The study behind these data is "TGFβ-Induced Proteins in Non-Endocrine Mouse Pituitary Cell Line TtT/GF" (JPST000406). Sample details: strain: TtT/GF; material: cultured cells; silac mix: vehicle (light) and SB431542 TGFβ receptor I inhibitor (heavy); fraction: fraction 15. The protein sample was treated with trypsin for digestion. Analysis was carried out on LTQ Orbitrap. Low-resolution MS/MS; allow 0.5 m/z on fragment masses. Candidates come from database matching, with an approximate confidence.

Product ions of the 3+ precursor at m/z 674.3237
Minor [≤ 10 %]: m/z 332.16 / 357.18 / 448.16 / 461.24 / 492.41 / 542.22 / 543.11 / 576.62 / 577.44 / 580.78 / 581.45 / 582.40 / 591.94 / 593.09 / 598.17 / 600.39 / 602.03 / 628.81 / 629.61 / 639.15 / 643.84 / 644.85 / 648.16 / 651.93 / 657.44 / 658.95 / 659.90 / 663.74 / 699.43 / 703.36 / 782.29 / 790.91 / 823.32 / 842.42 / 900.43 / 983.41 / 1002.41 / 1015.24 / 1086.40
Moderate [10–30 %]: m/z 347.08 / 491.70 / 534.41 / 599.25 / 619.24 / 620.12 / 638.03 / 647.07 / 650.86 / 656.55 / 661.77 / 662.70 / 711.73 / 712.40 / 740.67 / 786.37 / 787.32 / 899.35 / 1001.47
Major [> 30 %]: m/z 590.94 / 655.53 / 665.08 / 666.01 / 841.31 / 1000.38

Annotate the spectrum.
542.22: y5+
599.25: y6+
712.40: y7+
841.31: y8+
620.12: y12++
782.29: b7+
534.41: b10++
590.94: b11++
655.53: b12++
711.73: b13++
740.67: b14++
790.91: b15++
823.32: y8-H2O+
600.39: y6+ M+1
842.42: y8+ M+1

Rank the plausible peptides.
1. TGVHHYSGNNIELGTAC[Carbamidomethyl]GK[Label:13C(6)], probability 0.99

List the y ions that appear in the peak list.
y5, y6, y7, y8 and y12.

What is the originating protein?
Large ribosomal subunit protein eL30 (Rpl30, P62889), residues 69 to 87.